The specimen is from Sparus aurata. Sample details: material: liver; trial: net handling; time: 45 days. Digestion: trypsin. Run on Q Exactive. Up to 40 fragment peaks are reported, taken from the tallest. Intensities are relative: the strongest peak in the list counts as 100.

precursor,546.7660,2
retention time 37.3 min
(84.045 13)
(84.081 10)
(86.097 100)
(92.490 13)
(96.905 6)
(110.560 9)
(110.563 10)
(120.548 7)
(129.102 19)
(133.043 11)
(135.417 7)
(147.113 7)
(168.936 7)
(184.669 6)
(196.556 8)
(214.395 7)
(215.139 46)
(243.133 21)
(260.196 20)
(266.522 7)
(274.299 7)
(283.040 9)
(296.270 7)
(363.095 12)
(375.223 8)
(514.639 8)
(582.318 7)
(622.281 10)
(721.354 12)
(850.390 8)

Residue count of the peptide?
Its length is 9 residues.

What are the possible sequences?
LEEVC[+57.0215]SDLK
Reliability: 0.99

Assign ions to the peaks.
E-H2O immonium	84.05
K-NH3 immonium	84.08
L/I immonium	86.10
y1-H2O+	129.10
C(cam) immonium	133.04
y1+	147.11
a2+	215.14
b2+	243.13
y2+	260.20
int C[+57.0215]SD	363.10
y3+	375.22
y5+	622.28
y6+	721.35
y7+	850.39

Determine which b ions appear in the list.
b2.